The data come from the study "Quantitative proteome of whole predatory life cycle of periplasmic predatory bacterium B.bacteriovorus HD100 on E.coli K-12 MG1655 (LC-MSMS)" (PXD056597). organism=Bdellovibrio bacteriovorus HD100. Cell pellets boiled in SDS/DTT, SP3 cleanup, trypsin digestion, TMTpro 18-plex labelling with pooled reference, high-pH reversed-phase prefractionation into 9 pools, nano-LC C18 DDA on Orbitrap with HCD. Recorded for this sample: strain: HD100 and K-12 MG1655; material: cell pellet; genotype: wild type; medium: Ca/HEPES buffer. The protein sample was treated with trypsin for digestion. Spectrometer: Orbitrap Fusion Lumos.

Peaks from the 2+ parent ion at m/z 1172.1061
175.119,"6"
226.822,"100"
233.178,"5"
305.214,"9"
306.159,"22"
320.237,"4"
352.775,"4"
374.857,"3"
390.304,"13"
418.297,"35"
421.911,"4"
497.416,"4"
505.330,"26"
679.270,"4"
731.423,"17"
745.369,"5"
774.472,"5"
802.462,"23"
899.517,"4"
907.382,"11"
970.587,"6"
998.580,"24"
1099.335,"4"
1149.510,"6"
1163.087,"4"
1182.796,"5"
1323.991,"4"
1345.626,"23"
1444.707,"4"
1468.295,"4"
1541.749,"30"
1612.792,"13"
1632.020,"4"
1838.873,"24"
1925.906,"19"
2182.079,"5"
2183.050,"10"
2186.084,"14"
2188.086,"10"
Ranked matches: {"(+304.21)-ISPEAPVPVLEVEEEDMR": "99%"}
Modifications: a TMTpro tag on the N-terminus | Monoisotopic mass: 2342.2000 Da | Intensity explained: 63% | Cleavages seen: 11 of 17 | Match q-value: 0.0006 | Protein: ADP-heptose synthase (rfaE, Q6MPW9) | Position in protein: 48-65 | Observed mass: 2342.198 Da | Residues whose order the peaks leave open: P3-E4, P8-V9, L10-E11, V12-E13, E14-D16
Peaks accounted for: 175.119 is y(1) | 305.214 is intact tag | 306.159 is y(2) | 390.304 is a(1) | 418.297 is b(1) | 505.330 is b(2) | 679.270 is y(5) | 731.423 is b(4) | 774.472 is a(5) | 802.462 is b(5) | 899.517 is b(6) | 907.382 is y(7) | 970.587 is a(7) | 998.580 is b(7) | 1149.510 is y(9) | 1163.087 is prec-H2O²⁺ | 1345.626 is y(11) | 1444.707 is y(12) | 1541.749 is y(13) | 1612.792 is y(14) | 1838.873 is y(16) | 1925.906 is y(17)